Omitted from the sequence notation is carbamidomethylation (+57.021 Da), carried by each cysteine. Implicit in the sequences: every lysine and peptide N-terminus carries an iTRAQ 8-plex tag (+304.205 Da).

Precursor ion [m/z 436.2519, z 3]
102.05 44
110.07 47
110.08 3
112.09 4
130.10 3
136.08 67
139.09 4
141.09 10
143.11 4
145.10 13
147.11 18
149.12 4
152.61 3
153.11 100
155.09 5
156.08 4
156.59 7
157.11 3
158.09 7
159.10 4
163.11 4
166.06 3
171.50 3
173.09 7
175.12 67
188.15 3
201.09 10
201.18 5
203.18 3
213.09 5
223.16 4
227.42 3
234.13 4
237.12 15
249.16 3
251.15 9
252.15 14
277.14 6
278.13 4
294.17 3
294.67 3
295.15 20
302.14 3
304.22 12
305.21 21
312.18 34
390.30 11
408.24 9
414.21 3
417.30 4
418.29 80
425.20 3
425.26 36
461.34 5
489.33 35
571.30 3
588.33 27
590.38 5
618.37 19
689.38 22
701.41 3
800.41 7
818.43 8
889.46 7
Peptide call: LAETYLHR (confident)
Modified residues: only the fixed ones
Chemical formula: C52[13C]7H95N16[15N]O16
Precursor error: -0.7 ppm
Intensity explained: 68%
Backbone bonds with an ion: 7 of 7
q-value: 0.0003
Source protein: Probable ATP-dependent RNA helicase DDX6 (DDX6, A0A452G600)
Protein's organism: Capra hircus
Measured neutral mass: 1305.734 Da
Fragment ions: 418.29 (b1), 136.08 (immonium Y), 175.12 (y1), 110.07 (immonium H), 102.05 (immonium E), 425.26 (y3), 489.33 (b2), 312.18 (y2), 588.33 (y4), 689.38 (y5), 295.15 (y2-17), 618.37 (b3), 390.30 (a1), 201.09 (int AE), 251.15 (int LH), 408.24 (y3-17), 818.43 (y6), 156.59 (y2^2), 800.41 (y6-18), 158.09 (y1-17), 173.09 (int AE-28), 889.46 (y7), 461.34 (a2), 590.38 (a3), 223.16 (int LH-28), 112.09 (immonium R-17), 294.67 (y4^2), 701.41 (b4-18), 571.30 (y4-17), 157.11 (y1-18), 414.21 (int YLH), 294.17 (y2-18), 302.14 (int AET)

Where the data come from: Sample from Capra hircus. The sample: strain: Anhui white goat; material: ovary; itraq mix: prepubertal and pubertal ovaries. Peptides were produced with trypsin as the protease. Recorded on Q Exactive HF.